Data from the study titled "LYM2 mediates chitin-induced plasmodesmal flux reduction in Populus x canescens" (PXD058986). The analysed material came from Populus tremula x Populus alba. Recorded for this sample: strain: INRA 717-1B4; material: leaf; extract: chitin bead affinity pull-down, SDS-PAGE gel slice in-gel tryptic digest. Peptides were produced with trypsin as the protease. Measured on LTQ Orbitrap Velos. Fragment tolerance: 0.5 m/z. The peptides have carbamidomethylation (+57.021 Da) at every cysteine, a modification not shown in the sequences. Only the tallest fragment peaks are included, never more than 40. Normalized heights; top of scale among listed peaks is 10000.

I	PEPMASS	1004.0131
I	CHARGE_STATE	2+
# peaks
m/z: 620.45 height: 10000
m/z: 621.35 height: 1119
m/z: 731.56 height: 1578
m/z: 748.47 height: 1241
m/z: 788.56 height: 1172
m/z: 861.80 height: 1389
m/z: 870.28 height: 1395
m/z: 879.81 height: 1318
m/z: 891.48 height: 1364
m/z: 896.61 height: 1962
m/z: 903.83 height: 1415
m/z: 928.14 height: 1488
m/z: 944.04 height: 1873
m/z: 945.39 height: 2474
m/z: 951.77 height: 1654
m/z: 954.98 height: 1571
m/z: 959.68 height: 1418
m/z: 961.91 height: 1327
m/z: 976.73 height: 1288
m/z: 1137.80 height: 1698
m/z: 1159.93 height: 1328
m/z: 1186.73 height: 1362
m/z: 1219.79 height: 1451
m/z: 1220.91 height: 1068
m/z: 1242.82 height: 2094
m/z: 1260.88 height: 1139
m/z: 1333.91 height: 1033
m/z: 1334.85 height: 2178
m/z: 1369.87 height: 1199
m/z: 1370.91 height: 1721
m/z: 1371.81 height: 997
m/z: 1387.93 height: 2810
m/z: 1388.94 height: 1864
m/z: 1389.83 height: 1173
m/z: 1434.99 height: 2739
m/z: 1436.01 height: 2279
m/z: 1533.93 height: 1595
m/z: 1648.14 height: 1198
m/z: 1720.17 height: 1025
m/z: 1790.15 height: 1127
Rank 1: VVQFVTNNEDLQPYAAAK (99%)
Elemental formula: C90H139N23O29
Calculated monoisotopic mass: 2006.0109 Da
Error: +0.4 ppm
Share of listed intensity explained: 60%
Bonds covered: 10 of 17
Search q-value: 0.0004
Precursor neutral mass: 2006.012 Da
Order taken from the database: V1-F4, N8-E9, P13-Y14, A17-K18
Ions assigned:
- 620.45: y6
- 748.47: y7
- 861.80: y8
- 976.73: y9
- 1219.79: y11
- 1333.91: y12
- 1434.99: y13
- 1533.93: y14
- 788.56: b7
- 1387.93: b12
- 1648.14: b14
- 1790.15: b16
- 731.56: y7-17
- 959.68: y9-17
- 1242.82: b11-17
- 1369.87: b12-18
- 1370.91: b12-17
- 621.35: y6 iso1
- 1220.91: y11 iso1
- 1371.81: b12-17 iso1
- 1388.94: b12 iso1
- 1436.01: y13 iso1